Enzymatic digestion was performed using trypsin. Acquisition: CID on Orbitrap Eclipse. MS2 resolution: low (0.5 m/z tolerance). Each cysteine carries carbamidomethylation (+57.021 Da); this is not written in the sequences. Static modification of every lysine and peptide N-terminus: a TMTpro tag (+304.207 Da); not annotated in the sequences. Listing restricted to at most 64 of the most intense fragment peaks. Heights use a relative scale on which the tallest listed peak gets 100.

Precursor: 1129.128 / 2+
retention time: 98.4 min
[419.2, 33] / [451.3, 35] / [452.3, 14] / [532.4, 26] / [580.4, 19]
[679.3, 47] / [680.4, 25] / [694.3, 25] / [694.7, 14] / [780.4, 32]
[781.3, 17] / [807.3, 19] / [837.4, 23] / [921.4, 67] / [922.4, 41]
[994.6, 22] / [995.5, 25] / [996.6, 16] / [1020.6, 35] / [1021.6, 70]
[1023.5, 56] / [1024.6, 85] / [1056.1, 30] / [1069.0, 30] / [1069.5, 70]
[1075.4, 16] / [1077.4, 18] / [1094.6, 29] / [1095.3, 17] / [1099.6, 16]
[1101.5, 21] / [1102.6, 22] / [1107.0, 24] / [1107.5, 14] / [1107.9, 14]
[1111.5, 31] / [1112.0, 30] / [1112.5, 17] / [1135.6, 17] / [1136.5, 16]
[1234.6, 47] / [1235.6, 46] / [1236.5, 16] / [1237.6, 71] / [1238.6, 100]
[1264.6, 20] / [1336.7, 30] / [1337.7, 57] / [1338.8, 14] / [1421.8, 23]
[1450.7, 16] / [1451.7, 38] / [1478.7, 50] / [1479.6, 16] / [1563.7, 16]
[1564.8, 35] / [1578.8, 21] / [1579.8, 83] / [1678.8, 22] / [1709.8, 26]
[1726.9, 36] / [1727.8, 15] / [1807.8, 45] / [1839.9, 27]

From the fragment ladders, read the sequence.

The precursor ion at m/z 1129.128 carries charge 2+, so its neutral mass is 2256.241 Da.

y ions read from the C-terminal end; the starting point is water plus a proton (19.018):
y1 451.3: +432.3 = K(+304.21)
y2 580.4: +129.1 = E
y3 694.3: +113.9 = N
y4 807.3: +113.0 = L/I
y5 921.4: +114.1 = N
y6 1020.6: +99.2 = V
y7 1135.6: +115.0 = D
y8 1234.6: +99.0 = V
y 1578.8: +344.2 = residues left unassigned
Subtracting the last y ion from MH+: 678.4 = residues left unassigned

b series, N-terminal residue first, counted from a proton (1.007):
b1 419.2: +418.2 = N with the terminal +304.21
b2 532.4: +113.2 = L/I
b3 679.3: +146.9 = F
b4 780.4: +101.1 = T
b5 837.4: +57.0 = G
b6 1023.5: +186.1 = W
b8 1237.6: +214.1 = possibly D + V, or L/I + T
b9 1336.7: +99.1 = V
b10 1450.7: +114.0 = N
b11 1563.7: +113.0 = L/I
Between the last b ion and the whole peptide (MH+ - H2O): 675.5 = residues left unassigned

So the match is NLFTGWVDVNLNEK, and its mass works out to 2256.240 Da. The mass differences alone cannot distinguish L from I.

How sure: 99%
Matched peaks:
- b8, 1237.6
- y5, 921.4
- b6, 1023.5
- y8, 1234.6
- b3, 679.3
- y8 13C, 1235.6
- y5 13C, 922.4
- y6, 1020.6
- y1, 451.3
- b1, 419.2
- b4, 780.4
- b9, 1336.7
- b2, 532.4
- y3, 694.3
- b3 13C, 680.4
- a6, 995.5
- b5, 837.4
- y11, 1578.8
- y4, 807.3
- y2, 580.4
- y7, 1135.6
- b4 13C, 781.3
- b11, 1563.7
- y7 13C, 1136.5
- b10, 1450.7
- y1 13C, 452.3